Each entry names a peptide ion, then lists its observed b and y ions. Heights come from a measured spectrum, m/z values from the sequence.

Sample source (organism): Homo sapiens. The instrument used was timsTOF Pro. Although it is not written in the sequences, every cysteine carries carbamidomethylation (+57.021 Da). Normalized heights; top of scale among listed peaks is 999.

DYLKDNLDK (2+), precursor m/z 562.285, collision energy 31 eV
279.098 | 646 b(2)
489.267 | 744 y(4)
604.294 | 646 y(5)
732.389 | 999 y(6)
749.346 | 637 b(6)
845.473 | 480 y(7)
977.457 | 774 b(8)

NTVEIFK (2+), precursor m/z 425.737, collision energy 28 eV
294.181 | 999 y(2)
407.265 | 768 y(3)
536.308 | 759 y(4)
635.376 | 805 y(5)
736.424 | 731 y(6)

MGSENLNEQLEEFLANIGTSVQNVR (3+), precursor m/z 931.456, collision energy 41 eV
308.182 | 26 y(5) 2+
405.144 | 349 b(4)
430.733 | 61 y(8) 2+
516.289 | 225 y(4)
519.187 | 205 b(5)
544.296 | 251 y(10) 2+
615.357 | 297 y(5)
632.271 | 115 b(6)
636.357 | 153 y(12) 2+
702.389 | 442 y(6)
746.314 | 133 b(7)
774.412 | 61 y(14) 2+
803.437 | 347 y(7)
860.458 | 999 y(8)
875.356 | 64 b(8)
973.543 | 231 y(9)
1003.415 | 292 b(9)
1087.585 | 399 y(10)
1116.499 | 387 b(10)
1158.623 | 124 y(11)
1245.542 | 107 b(11)
1271.707 | 159 y(12)
1374.584 | 107 b(12)

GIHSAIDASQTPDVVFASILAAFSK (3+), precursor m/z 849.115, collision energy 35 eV
234.145 | 173 y(2)
308.172 | 181 b(3)
347.680 | 168 b(7) 2+
381.213 | 125 y(3)
383.198 | 444 b(8) 2+
395.204 | 117 b(4)
426.714 | 122 b(9) 2+
452.250 | 193 y(4)
466.241 | 125 b(5)
490.743 | 426 b(10) 2+
523.287 | 509 y(5)
527.800 | 150 y(10) 2+
541.267 | 420 b(11) 2+
577.334 | 198 y(11) 2+
579.325 | 143 b(6)
589.794 | 91 b(12) 2+
626.869 | 145 y(12) 2+
636.372 | 370 y(6)
647.307 | 306 b(13) 2+
694.352 | 150 b(7)
696.841 | 492 b(14) 2+
732.909 | 867 y(14) 2+
746.376 | 354 b(15) 2+
749.456 | 201 y(7)
765.389 | 407 b(8)
783.432 | 219 y(15) 2+
819.910 | 104 b(16) 2+
836.488 | 752 y(8)
847.462 | 188 y(16) 2+
852.421 | 352 b(9)
855.428 | 114 b(17) 2+
898.944 | 128 b(18) 2+
907.525 | 999 y(9)
980.480 | 240 b(10)
984.010 | 175 y(19) 2+
1012.028 | 145 b(20) 2+
1040.552 | 161 y(20) 2+
1047.547 | 15 b(21) 2+
1054.593 | 793 y(10)
1076.070 | 158 y(21) 2+
1081.527 | 780 b(11)
1083.066 | 71 b(22) 2+
1153.662 | 783 y(11)
1156.600 | 67 b(23) 2+
1252.730 | 118 y(12)
1293.607 | 155 b(13)
1367.757 | 51 y(13)
1392.675 | 79 b(14)
1464.810 | 405 y(14)
1491.744 | 123 b(15)
1565.857 | 46 y(15)

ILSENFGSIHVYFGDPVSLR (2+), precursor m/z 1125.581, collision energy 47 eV
557.293 | 564 b(5)
571.356 | 999 y(5)
743.405 | 712 y(7)
848.415 | 653 b(8)
890.473 | 752 y(8)
961.499 | 514 b(9)
1053.536 | 653 y(9)
1152.605 | 475 y(10)
1197.626 | 989 b(11)
1289.664 | 435 y(11)
1507.758 | 554 b(13)
1546.801 | 633 y(14)
1679.806 | 781 b(15)

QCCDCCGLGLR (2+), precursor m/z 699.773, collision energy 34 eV
345.224 | 714 y(3)
458.309 | 999 y(4)
515.330 | 846 y(5)
675.361 | 907 y(6)
835.391 | 836 y(7)
950.418 | 377 y(8)
1110.449 | 836 y(9)

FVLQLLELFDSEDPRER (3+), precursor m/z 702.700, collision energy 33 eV
279.161 | 617 y(4) 2+
304.162 | 598 y(2)
360.228 | 549 b(3)
488.287 | 999 b(4)
557.315 | 469 y(4)
601.371 | 734 b(5)
632.302 | 777 y(10) 2+
696.823 | 900 y(11) 2+
753.365 | 493 y(12) 2+
809.907 | 863 y(13) 2+
873.936 | 654 y(14) 2+
888.417 | 259 y(7)
930.479 | 752 y(15) 2+
980.013 | 327 y(16) 2+

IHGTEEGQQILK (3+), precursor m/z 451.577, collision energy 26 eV
251.150 | 638 b(2)
362.667 | 793 b(7) 2+
373.281 | 702 y(3)
409.219 | 677 b(4)
501.340 | 451 y(4)
538.262 | 999 b(5)
629.398 | 548 y(5)
667.305 | 586 b(6)
686.420 | 574 y(6)
724.326 | 412 b(7)
852.385 | 135 b(8)
980.443 | 251 b(9)
1102.574 | 400 y(10)

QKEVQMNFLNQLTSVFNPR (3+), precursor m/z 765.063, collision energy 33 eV
386.215 | 439 y(3)
533.283 | 602 y(4)
632.352 | 397 y(5)
719.383 | 999 y(6)
737.380 | 836 b(12) 2+
744.371 | 446 b(6)
787.903 | 659 b(13) 2+
820.431 | 652 y(7)
933.515 | 326 y(8)
1005.482 | 283 b(8)
1061.574 | 623 y(9)

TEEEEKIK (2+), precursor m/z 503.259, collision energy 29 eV
388.292 | 792 y(3)
517.334 | 999 y(4)
618.225 | 804 b(5)
646.377 | 655 y(5)
746.320 | 287 b(6)
775.420 | 597 y(6)
904.462 | 850 y(7)

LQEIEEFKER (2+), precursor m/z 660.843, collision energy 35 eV
242.150 | 999 b(2)
371.193 | 884 b(3)
579.325 | 676 y(4)
613.319 | 838 b(5)
708.367 | 546 y(5)
837.410 | 200 y(6)
950.494 | 730 y(7)
1079.537 | 815 y(8)